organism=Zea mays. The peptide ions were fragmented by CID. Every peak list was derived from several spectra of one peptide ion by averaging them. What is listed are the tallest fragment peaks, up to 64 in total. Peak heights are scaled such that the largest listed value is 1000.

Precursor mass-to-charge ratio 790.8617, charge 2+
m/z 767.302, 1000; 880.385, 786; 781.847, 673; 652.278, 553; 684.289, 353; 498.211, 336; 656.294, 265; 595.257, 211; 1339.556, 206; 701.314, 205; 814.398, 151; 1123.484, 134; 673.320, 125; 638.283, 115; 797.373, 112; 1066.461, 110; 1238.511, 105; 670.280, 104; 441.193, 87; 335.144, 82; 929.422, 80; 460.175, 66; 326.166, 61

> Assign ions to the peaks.
335.144 y2; 498.211 y3; 595.257 y4; 652.278 y5; 767.302 y6; 880.385 y7; 1066.461 y8; 1123.484 y9; 1238.511 y10; 1339.556 y11; 670.280 y11(2+); 701.314 b6; 814.398 b7; 929.422 b8; 326.166 b3-17; 441.193 b4-17; 684.289 b6-17; 797.373 b7-17; 673.320 a6; 781.847 prec-18(2+); 460.175 int(TDGW)

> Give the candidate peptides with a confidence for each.
  QITDGWLN(+0.98)GPYC(+57.02)R: 99%

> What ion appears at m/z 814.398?
The annotation at m/z 814.398 is b7, which stands for the first 7 residues (QITDGWL), charge 1+.

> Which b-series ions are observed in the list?
b6, b7 and b8.

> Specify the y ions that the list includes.
y2, y3, y4, y5, y6, y7, y8, y9, y10 and y11.

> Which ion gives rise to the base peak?
m/z 767.302 is identified as y6, representing the last 6 residues (NGPYCR), charge 1+.